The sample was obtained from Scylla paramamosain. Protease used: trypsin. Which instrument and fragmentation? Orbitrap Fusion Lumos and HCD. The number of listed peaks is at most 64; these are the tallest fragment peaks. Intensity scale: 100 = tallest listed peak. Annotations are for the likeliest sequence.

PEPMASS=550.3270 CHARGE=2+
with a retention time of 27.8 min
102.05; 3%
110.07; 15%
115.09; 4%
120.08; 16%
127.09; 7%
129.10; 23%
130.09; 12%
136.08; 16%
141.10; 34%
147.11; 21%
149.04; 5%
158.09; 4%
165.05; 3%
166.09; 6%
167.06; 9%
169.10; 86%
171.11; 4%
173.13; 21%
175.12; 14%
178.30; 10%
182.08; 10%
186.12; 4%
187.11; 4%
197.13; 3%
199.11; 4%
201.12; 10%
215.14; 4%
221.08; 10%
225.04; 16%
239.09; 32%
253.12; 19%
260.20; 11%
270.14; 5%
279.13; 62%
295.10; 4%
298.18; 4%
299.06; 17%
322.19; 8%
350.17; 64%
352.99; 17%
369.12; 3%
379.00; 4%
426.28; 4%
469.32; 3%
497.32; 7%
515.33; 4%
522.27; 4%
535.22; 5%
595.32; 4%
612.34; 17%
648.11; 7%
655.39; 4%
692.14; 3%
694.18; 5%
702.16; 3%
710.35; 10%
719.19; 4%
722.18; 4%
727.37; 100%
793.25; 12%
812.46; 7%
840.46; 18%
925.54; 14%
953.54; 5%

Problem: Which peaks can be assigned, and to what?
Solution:
147.11 y1
260.20 y2
426.28 b4
497.32 b5
612.34 b6
727.37 b7
840.46 b8
953.54 b9
129.10 y1-H2O
130.09 y1-NH3
595.32 b6-NH3
710.35 b7-NH3
469.32 a5
812.46 a8
925.54 a9

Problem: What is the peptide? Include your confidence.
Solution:
- RVGIAN(deam)DILK: 99%